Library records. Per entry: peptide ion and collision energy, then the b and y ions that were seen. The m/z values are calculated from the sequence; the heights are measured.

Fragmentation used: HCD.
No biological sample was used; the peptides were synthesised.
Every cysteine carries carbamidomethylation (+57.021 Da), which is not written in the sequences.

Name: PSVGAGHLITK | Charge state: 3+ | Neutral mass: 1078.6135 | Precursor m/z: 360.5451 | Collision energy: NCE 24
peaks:
147.113 ... 26% <y1>
185.092 ... 18% <b2>
248.160 ... 20% <y2>
303.653 ... 24% <b7++>
306.197 ... 10% <y5++>
360.195 ... 100% <b8++>
370.227 ... 6% <y7++>
398.737 ... 43% <y8++>
416.737 ... 8% <b9++>
448.272 ... 28% <y9++>
469.241 ... 6% <b6>
474.329 ... 16% <y4>
491.788 ... 30% <y10++>
606.299 ... 8% <b7>
668.409 ... 8% <y6>
796.468 ... 57% <y8>

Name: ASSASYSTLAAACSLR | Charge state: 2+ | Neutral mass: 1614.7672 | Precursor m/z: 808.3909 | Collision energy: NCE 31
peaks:
159.076 ... 8% <b2>
175.119 ... 21% <y1>
246.108 ... 8% <b3>
288.203 ... 6% <y2>
317.146 ... 6% <b4>
375.235 ... 4% <y3>
404.178 ... 6% <b5>
535.266 ... 18% <y4>
606.303 ... 30% <y5>
677.340 ... 62% <y6>
748.377 ... 97% <y7>
861.461 ... 44% <y8>
962.509 ... 57% <y9>
1049.541 ... 100% <y10>
1212.604 ... 44% <y11>
1299.636 ... 38% <y12>

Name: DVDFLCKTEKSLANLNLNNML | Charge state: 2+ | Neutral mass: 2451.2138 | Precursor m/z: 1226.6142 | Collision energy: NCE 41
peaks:
132.102 ... 1% <y1>
215.103 ... 35% <b2>
263.142 ... 5% <y2>
330.130 ... 100% <b3>
377.185 ... 1% <y3>
477.198 ... 27% <b4>
590.282 ... 10% <b5>
662.316 ... 2% <b11++>
750.313 ... 4% <b6>
754.377 ... 1% <b13++>
811.398 ... 3% <b14++>
878.408 ... 2% <b7>
979.455 ... 5% <b8>
1108.498 ... 5% <b9>
1236.593 ... 1% <b10>

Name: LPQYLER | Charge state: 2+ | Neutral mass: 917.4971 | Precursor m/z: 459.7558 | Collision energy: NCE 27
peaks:
175.119 ... 3% <y1>
211.144 ... 4% <b2>
290.658 ... 1% <y4++>
304.162 ... 2% <y2>
339.203 ... 1% <b3>
354.687 ... 1% <y5++>
403.214 ... 100% <y6++>
417.246 ... 4% <y3>
502.266 ... 1% <b4>
580.309 ... 13% <y4>
615.350 ... 1% <b5>
708.367 ... 14% <y5>
744.393 ... 1% <b6>
805.420 ... 9% <y6>

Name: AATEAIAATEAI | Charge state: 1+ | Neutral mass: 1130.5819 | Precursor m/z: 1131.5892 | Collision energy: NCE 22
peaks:
373.172 ... 8% <b4>
433.229 ... 2% <y4>
444.209 ... 38% <b5>
504.266 ... 2% <y5>
557.293 ... 70% <b6>
575.304 ... 17% <y6>
628.330 ... 85% <b7>
688.388 ... 8% <y7>
699.367 ... 100% <b8>
759.425 ... 4% <y8>
800.415 ... 51% <b9>
929.457 ... 49% <b10>
989.515 ... 1% <y10>
1000.495 ... 83% <b11>

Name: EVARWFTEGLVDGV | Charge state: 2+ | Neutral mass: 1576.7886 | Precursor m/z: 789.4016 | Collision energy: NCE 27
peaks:
118.086 ... 12% <y1>
175.108 ... 27% <y2>
229.118 ... 7% <b2>
290.135 ... 41% <y3>
300.155 ... 5% <b3>
389.203 ... 23% <y4>
445.730 ... 1% <b7++>
456.257 ... 13% <b4>
502.287 ... 3% <y5>
510.251 ... 2% <b8++>
538.762 ... 42% <b9++>
559.309 ... 8% <y6>
595.304 ... 36% <b10++>
642.336 ... 9% <b5>
644.838 ... 6% <b11++>
688.351 ... 5% <y7>
702.351 ... 4% <b12++>
730.862 ... 4% <b13++>
789.399 ... 68% <y8>
789.404 ... 68% <b6>
890.452 ... 19% <b7>
936.467 ... 2% <y9>
1019.495 ... 38% <b8>
1076.516 ... 66% <b9>
1189.600 ... 100% <b10>
1278.648 ... 2% <y11>
1288.668 ... 55% <b11>
1349.685 ... 3% <y12>
1403.695 ... 8% <b12>
1460.717 ... 3% <b13>

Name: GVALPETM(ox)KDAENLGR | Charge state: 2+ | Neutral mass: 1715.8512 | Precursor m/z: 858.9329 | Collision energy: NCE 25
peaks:
157.097 ... 6% <b2>
228.134 ... 82% <b3>
341.218 ... 30% <b4>
459.267 ... 7% <y4>
567.314 ... 4% <b6>
659.347 ... 15% <y6>
688.827 ... 100% <y12++>
745.369 ... 20% <y13++>
774.374 ... 7% <y7>
780.888 ... 19% <y14++>
1058.519 ... 7% <b10>
1376.647 ... 61% <y12>

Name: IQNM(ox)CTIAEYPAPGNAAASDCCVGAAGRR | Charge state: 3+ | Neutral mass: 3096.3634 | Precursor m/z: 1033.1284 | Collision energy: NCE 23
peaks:
175.119 ... 1% <y1>
242.150 ... 1% <b2>
294.172 ... 3% <y6++>
423.722 ... 2% <y8++>
503.737 ... 10% <y9++>
561.251 ... 4% <y10++>
587.337 ... 1% <y6>
604.767 ... 12% <y11++>
640.285 ... 9% <y12++>
675.804 ... 9% <y13++>
711.322 ... 5% <y14++>
768.344 ... 3% <y15++>
796.854 ... 2% <y16++>
845.381 ... 54% <y17++>
877.391 ... 5% <b7>
880.899 ... 6% <y18++>
929.426 ... 100% <y19++>
948.428 ... 3% <b8>
1006.467 ... 5% <y9>
1010.957 ... 42% <y20++>
1075.479 ... 25% <y21++>
1077.470 ... 9% <b9>
1110.997 ... 18% <y22++>
1240.534 ... 11% <b10>
1408.624 ... 5% <b12>

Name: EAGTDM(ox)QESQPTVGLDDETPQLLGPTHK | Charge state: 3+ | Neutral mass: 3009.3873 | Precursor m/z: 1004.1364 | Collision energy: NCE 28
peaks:
147.113 ... 4% <y1>
201.087 ... 4% <b2>
258.108 ... 6% <b3>
284.172 ... 8% <y2>
359.156 ... 4% <b4>
474.183 ... 7% <b5>
482.272 ... 16% <y4>
495.790 ... 49% <y9++>
539.294 ... 73% <y5>
546.314 ... 14% <y10++>
610.835 ... 6% <y11++>
621.218 ... 10% <b6>
652.378 ... 29% <y6>
668.349 ... 7% <y12++>
725.862 ... 10% <y13++>
749.277 ... 9% <b7>
765.462 ... 16% <y7>
782.404 ... 5% <y14++>
810.915 ... 37% <y15++>
860.449 ... 9% <y16++>
878.320 ... 13% <b8>
893.520 ... 5% <y8>
959.499 ... 100% <y18++>
965.352 ... 5% <b9>
990.573 ... 92% <y9>
1023.529 ... 4% <y19++>
1067.045 ... 21% <y20++>
1091.621 ... 19% <y10>
1093.410 ... 30% <b10>
1131.566 ... 11% <y21++>
1195.595 ... 6% <y22++>
1220.663 ... 9% <y11>
1269.113 ... 5% <y23++>
1291.511 ... 4% <b12>
1326.626 ... 7% <y24++>
1335.690 ... 14% <y12>
1390.579 ... 6% <b13>
1405.661 ... 2% <y26++>
1450.717 ... 21% <y13>
1563.801 ... 5% <y14>
1620.823 ... 23% <y15>
1719.891 ... 4% <y16>
1917.992 ... 4% <y18>

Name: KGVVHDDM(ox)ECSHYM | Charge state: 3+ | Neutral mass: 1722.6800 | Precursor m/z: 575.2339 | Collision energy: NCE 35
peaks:
150.058 ... 30% <y1>
186.124 ... 10% <b2>
261.163 ... 28% <b5++>
285.192 ... 16% <b3>
313.122 ... 85% <y2>
318.677 ... 35% <b6++>
376.190 ... 100% <b7++>
384.261 ... 46% <b4>
449.708 ... 10% <b8++>
450.181 ... 39% <y3>
487.164 ... 3% <y7++>
514.229 ... 14% <b9++>
521.319 ... 23% <b5>
537.213 ... 14% <y4>
594.245 ... 8% <b10++>
636.346 ... 13% <b6>
637.761 ... 5% <b11++>
670.721 ... 36% <y10++>
697.243 ... 17% <y5>
706.290 ... 16% <b12++>
720.255 ... 14% <y11++>
751.373 ... 15% <b7>
798.300 ... 38% <y13++>
826.286 ... 11% <y6>
973.321 ... 12% <y7>
1088.348 ... 8% <y8>
1203.375 ... 8% <y9>

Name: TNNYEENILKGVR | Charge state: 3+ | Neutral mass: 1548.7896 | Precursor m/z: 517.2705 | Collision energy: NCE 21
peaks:
175.119 ... 2% <y1>
216.098 ... 29% <b2>
230.156 ... 1% <y4++>
286.698 ... 1% <y5++>
330.141 ... 6% <b3>
331.209 ... 2% <y3>
343.240 ... 1% <y6++>
400.261 ... 4% <y7++>
459.304 ... 1% <y4>
464.782 ... 10% <y8++>
493.204 ... 2% <b4>
529.304 ... 36% <y9++>
572.388 ... 2% <y5>
610.835 ... 39% <y10++>
667.857 ... 100% <y11++>
724.878 ... 12% <y12++>
865.332 ... 1% <b7>